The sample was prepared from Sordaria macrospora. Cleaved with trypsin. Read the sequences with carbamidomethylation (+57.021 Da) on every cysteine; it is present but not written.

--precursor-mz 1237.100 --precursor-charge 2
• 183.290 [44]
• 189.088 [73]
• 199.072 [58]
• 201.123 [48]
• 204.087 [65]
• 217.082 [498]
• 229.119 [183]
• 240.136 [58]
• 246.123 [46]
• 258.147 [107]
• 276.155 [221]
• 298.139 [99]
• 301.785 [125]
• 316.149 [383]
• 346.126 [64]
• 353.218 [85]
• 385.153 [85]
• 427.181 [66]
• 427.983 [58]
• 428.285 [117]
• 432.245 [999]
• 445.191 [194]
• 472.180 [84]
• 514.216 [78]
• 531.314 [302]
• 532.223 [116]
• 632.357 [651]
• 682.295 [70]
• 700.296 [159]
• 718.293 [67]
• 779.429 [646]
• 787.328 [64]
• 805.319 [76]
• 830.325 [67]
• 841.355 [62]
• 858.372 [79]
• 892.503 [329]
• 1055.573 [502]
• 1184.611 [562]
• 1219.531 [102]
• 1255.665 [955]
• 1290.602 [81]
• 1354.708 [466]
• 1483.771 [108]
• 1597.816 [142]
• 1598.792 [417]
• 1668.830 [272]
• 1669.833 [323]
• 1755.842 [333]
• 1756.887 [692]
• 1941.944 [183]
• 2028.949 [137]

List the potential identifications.
SEVESWSADQVAEYLFTVGVEK
Confidence: probable, 90%
Not ruled out: none found

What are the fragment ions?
{"y2": 276.155, "y4": 432.245, "y5": 531.314, "y6": 632.357, "y7": 779.429, "y8": 892.503, "y9": 1055.573, "y10": 1184.611, "y11": 1255.665, "y12": 1354.708, "y14": 1597.816, "y15": 1668.830, "y17": 1941.944, "b2": 217.082, "b3": 316.149, "b4": 445.191, "b5": 532.223, "b6": 718.293, "y2-H2O": 258.147, "b2-H2O": 199.072, "b3-H2O": 298.139, "b4-H2O": 427.181, "b5-H2O": 514.216, "b6-H2O": 700.296, "b7-H2O": 787.328, "b8-H2O": 858.372, "a2": 189.088, "internal-TV": 201.123, "internal-EV": 229.119, "y15 iso1": 1669.833}

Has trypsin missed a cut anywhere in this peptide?
No missed sites.